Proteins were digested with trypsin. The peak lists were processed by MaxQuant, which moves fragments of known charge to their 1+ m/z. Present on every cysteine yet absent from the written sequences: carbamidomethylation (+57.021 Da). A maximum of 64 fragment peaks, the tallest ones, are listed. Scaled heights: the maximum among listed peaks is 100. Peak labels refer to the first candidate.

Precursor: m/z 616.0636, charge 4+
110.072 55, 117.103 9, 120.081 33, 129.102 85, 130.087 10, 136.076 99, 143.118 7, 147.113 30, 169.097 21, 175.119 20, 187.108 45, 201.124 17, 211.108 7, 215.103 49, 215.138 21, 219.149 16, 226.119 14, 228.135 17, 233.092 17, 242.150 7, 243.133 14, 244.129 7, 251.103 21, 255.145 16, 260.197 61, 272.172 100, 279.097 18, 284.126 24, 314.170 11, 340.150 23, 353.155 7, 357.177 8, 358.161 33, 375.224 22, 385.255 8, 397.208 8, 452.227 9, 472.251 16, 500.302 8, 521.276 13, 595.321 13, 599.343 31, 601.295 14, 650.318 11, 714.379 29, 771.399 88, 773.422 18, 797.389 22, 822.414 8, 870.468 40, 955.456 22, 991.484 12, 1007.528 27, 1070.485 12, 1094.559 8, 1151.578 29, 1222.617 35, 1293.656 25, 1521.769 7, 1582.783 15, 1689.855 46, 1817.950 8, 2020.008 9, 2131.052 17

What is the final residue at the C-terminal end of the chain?
Arginine [R].

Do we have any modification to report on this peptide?
None.

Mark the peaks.
y1 +R = 175.119; y2 +P = 272.172; y4 +AE = 472.251; y5 +E = 601.295; y6 +L = 714.379; y7 +G = 771.399; y8 +V = 870.468; y9 +H = 1007.528; y10 +S = 1094.559; y11 +G = 1151.578; y12 +A = 1222.617; y13 +A = 1293.656; y15 +DL = 1521.769; y17 +PA = 1689.855; y18 +K = 1817.950; y20 +SD = 2020.008; b2 +VD = 215.103; b3 +V = 314.170; y2-NH3 = 255.145; y21-NH3 = 2131.052; a2 = 187.108; internal-PA = 169.097; internal-LE-CO = 215.138; internal-VQ = 228.135; internal-LE = 243.133; internal-DK = 244.129; internal-PAD = 284.126; internal-AGSH = 353.155; internal-PADL = 397.208; imm(H) = 110.072

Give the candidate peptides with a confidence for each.
VDVQSDKPADLAAGSHVGLEAEPR
Chance of being right: 0.99